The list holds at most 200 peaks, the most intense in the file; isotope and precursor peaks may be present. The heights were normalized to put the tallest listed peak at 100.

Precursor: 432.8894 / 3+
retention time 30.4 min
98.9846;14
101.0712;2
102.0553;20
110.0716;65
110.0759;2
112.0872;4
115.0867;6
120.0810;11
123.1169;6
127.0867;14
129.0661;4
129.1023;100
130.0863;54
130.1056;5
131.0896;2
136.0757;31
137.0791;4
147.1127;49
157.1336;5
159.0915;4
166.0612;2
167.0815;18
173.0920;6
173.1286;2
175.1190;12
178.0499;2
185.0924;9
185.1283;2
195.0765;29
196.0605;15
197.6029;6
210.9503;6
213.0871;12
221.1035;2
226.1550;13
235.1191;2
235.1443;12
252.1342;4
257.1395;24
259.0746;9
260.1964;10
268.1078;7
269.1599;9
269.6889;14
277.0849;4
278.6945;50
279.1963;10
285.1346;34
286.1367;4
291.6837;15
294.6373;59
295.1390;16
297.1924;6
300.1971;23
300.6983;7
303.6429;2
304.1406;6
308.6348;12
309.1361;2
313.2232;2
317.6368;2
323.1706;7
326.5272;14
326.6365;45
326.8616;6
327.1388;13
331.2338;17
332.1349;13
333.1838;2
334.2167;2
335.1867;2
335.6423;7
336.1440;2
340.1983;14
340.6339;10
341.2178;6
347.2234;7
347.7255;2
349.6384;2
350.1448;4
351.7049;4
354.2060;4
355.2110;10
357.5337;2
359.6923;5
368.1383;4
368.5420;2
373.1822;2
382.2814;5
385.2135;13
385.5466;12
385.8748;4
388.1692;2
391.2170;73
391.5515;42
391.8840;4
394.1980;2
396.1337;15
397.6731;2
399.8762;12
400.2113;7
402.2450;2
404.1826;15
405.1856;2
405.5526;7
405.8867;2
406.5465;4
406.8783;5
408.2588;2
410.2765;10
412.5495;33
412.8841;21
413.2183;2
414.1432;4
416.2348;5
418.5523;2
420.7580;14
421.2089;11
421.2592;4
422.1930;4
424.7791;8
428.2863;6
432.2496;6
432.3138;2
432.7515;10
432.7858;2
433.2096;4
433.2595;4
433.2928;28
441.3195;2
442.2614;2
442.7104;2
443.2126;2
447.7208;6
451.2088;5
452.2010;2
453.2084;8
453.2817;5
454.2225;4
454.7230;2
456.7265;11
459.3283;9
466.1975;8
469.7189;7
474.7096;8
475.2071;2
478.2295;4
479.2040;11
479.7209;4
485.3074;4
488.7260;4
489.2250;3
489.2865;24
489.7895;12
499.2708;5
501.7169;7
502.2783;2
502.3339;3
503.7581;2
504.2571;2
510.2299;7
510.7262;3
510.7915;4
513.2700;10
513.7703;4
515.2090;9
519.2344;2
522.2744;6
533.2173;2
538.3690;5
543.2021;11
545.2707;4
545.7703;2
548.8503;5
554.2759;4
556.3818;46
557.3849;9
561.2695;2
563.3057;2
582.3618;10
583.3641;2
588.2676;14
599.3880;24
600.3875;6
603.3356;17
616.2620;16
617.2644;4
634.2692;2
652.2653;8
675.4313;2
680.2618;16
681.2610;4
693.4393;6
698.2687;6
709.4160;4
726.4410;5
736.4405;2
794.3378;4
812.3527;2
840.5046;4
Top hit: unknown

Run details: Source organism: Homo sapiens. Cleavage enzyme: trypsin. Fragmentation by HCD; spectra measured on Q Exactive HF.